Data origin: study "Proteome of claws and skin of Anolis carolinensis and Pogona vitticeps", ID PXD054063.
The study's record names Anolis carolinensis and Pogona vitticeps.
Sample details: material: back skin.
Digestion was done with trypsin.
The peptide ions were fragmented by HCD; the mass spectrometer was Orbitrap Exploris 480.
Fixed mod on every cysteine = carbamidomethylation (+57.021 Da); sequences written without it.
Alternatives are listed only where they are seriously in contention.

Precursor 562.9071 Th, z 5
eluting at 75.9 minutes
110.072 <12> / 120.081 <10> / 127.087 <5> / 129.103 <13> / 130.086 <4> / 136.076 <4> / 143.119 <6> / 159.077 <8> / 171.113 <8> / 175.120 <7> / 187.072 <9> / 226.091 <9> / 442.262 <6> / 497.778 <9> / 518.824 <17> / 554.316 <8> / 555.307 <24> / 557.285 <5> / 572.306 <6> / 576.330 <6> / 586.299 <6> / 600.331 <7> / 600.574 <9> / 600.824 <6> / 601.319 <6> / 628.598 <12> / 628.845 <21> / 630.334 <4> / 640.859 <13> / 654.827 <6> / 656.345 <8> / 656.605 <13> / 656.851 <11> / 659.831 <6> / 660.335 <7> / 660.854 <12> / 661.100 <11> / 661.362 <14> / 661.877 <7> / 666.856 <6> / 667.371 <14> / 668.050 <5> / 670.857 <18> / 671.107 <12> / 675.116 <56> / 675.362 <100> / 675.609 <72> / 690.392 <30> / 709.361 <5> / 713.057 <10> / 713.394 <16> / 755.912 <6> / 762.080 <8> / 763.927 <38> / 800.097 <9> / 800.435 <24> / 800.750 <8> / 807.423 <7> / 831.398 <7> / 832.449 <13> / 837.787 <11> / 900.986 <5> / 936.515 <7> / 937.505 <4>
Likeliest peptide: IGELNFHKAHHFVEDVARHLTLAR
Reliability: 99%
Mods: none; Formula: C127H196N40O33; Theoretical neutral mass: 2809.4888 Da; Mass error: +3.6 ppm; Intensity explained: 34%; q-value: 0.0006; Source protein: Collagen alpha-2(VI) chain isoform X1 (COL6A2, A0A6J0VF06); Organism: Pogona vitticeps; Observed mass: 2809.499 Da; Residues whose order the peaks leave open: I1-G2, K8-A9, E14-D15, V16-A23
Ion assignments: 763.927 (y13(2+)), 690.392 (y12(2+)), 555.307 (y14(3+)), 800.435 (y20(3+) M+1), 518.824 (y9(2+)), 713.394 (y18(3+) M+1), 667.371 (y17(3+)), 640.859 (y11(2+)), 832.449 (y14(2+)), 110.072 (H immonium), 837.787 (y21(3+)), 120.081 (F immonium), 713.057 (y18(3+)), 800.097 (y20(3+)), 656.345 (b6-H2O), 762.080 (y19(3+)), 171.113 (b2), 175.120 (y1), 143.119 (a2), 900.986 (y15(2+)), 937.505 (p(3+))